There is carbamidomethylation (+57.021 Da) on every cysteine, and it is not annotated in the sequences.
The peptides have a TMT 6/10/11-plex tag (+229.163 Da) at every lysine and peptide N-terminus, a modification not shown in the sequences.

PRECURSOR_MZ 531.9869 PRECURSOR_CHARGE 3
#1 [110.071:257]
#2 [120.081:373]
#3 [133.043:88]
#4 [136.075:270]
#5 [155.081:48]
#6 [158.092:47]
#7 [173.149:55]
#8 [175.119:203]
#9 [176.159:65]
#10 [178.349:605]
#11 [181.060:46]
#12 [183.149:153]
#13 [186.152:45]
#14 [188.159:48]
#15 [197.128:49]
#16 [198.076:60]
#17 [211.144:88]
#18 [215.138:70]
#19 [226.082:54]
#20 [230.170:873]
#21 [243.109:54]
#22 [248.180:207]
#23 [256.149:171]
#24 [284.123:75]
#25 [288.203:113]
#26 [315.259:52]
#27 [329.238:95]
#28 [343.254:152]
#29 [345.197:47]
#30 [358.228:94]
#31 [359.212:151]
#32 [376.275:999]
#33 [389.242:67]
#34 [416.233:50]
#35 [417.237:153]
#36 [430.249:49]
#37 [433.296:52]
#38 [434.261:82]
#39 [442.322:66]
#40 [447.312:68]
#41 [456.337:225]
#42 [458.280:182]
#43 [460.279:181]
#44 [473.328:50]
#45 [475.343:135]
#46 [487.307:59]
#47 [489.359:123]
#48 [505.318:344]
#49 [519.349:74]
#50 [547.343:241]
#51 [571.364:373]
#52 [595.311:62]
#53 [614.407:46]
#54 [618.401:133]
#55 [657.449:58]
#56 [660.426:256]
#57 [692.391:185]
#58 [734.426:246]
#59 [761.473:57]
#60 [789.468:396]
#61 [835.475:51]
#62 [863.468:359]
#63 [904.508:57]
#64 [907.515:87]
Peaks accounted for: 376.275 is y1, 505.318 is y2, 618.401 is y3, 359.212 is b1, 458.280 is b2, 571.364 is b3, 734.426 is b4, 863.468 is b5, 487.307 is y2-H2O, 835.475 is a5, 136.075 is imm(Y), 230.170 is tag ion
Likeliest peptide: EVLYELIEK, probability 99%
Monoisotopic mass: 1592.9431 Da
Mass error: -2.7 ppm
Intensity explained: 39%
Bond coverage: 8 of 8
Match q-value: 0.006
Source protein: Tafazzin (TAFAZZIN, Q16635)
Taxon: Homo sapiens
Order not fixed by the main ion series: none

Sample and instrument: Organisms in this study: Homo sapiens and Mus musculus. Sample conditions: material: patient-derived xenograft tumor; clinical group: ER-positive breast cancer; fraction: 04. The proteins underwent trypsin digestion. Data were collected with HCD fragmentation on LTQ Orbitrap.